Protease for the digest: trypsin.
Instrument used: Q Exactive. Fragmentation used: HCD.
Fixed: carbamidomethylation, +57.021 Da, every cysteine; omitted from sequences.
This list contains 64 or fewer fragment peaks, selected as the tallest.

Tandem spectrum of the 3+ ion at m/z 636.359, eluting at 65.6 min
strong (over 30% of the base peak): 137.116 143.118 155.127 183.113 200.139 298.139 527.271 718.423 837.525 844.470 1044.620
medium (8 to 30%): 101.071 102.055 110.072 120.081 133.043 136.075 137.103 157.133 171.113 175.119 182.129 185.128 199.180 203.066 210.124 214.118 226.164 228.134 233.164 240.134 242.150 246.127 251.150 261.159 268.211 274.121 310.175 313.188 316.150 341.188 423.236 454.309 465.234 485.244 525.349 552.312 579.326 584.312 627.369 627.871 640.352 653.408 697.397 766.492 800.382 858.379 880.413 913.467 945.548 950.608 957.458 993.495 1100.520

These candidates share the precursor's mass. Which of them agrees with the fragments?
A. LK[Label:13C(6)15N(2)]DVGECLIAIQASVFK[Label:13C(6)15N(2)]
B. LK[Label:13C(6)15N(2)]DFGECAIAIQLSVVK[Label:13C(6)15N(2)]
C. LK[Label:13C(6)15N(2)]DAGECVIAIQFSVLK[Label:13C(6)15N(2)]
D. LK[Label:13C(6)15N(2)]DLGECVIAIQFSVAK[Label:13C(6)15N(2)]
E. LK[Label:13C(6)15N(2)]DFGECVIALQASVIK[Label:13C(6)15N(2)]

E, that is, LK[Label:13C(6)15N(2)]DFGECVIALQASVIK[Label:13C(6)15N(2)].

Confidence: 0.99
Peak annotations:
155.127,y1 +K[Label:13C(6)15N(2)]
268.211,y2 +I
454.309,y4 +SV
525.349,y5 +A
653.408,y6 +Q
766.492,y7 +L
837.525,y8 +A
950.608,y9 +I
858.379,b7
957.458,b8 +V
137.116,y1-H2O
313.188,ALQ internal
101.071,imm(Q)
102.055,imm(E)
120.081,imm(F)
133.043,imm(C(cam))